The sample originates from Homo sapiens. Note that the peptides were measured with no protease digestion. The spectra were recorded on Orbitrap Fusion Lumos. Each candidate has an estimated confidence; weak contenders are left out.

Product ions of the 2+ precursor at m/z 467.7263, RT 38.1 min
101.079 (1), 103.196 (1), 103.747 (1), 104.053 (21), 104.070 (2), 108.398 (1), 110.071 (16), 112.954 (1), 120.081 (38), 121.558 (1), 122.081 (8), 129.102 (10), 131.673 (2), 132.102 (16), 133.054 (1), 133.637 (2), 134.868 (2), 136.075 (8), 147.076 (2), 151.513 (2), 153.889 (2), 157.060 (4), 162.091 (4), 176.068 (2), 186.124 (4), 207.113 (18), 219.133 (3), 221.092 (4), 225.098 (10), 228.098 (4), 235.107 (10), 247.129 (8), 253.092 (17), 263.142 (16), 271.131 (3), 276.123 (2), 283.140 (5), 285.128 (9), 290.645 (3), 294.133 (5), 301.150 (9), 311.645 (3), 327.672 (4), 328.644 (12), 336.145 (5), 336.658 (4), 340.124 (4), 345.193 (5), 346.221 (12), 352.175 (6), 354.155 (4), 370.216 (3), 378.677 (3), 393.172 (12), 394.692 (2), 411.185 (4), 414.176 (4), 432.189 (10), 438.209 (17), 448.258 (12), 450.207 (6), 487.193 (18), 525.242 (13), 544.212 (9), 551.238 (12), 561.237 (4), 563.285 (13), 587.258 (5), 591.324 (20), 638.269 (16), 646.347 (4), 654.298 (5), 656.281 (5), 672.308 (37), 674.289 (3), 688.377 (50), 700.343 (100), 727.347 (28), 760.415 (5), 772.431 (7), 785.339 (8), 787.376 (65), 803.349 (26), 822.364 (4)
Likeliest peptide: FSHDGKML
Conf.: high
Chemical formula: C41H63N11O12S; Calculated mass: 933.4378 Da; Explained intensity: 60%; Bond coverage: 7 of 7; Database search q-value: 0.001; Organism: Homo sapiens; Neutral mass: 933.438 Da; Residues the ladder does not order: none
Annotated peaks:
y1: 132.10
y2: 263.14
y4: 448.26
y5: 563.29
y6: 700.34
y7: 787.38
b2: 235.11
b4: 487.19
b5: 544.21
b6: 672.31
b6²⁺: 336.66
b7: 803.35
b3-H2O: 354.16
b6-H2O: 654.30
b7-H2O: 785.34
b7-H2O²⁺: 393.17
a2: 207.11
internal-GK: 186.12
internal-SH: 225.10
internal-HD: 253.09
internal-DGK: 301.15
internal-SHD: 340.12
internal-DGKM: 432.19
internal-HDGK: 438.21
imm M: 104.05
imm H: 110.07
imm F: 120.08